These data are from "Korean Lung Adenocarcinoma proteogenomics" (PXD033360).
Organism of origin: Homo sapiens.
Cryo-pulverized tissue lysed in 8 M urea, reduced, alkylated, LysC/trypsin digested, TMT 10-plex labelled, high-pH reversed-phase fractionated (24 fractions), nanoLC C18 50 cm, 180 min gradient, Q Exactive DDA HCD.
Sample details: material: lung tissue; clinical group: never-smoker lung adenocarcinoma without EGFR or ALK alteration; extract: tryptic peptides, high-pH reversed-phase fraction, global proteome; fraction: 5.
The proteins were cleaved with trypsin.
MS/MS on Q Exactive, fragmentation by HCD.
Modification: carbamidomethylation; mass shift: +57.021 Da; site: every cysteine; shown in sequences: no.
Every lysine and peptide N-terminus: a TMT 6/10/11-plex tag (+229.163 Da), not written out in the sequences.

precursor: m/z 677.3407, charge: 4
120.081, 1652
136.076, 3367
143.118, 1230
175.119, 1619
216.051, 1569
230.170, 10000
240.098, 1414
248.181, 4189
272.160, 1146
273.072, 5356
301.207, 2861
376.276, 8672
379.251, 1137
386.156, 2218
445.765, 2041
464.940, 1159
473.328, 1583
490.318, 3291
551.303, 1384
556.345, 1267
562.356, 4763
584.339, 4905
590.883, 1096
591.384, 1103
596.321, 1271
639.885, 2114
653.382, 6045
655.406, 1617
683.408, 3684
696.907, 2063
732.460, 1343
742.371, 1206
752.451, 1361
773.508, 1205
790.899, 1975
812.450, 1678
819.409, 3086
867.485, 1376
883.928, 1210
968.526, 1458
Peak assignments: 136.076: imm. Y, 230.170: tag ion, 301.207: b1, 376.276: y1, 445.765: y5²⁺, 556.345: a3, 584.339: b3, 596.321: y7²⁺, 683.408: b4, 742.371: y9²⁺, 790.899: y10²⁺, 812.450: b5, 819.409: y11²⁺, 883.928: y12²⁺
Top hit: APWVEQEGPEYWDRETQK, 90%
Modifications: only the fixed ones | Precursor error: -5.7 ppm | Matched intensity: 46% | From protein: HLA class I histocompatibility antigen, C alpha chain (HLA-C, P10321) | Protein positions: 73-90 | Observed mass: 2705.334 Da | Order not fixed by the main ion series: P2-W3, E10-Y11, W12-D13, R14-Q17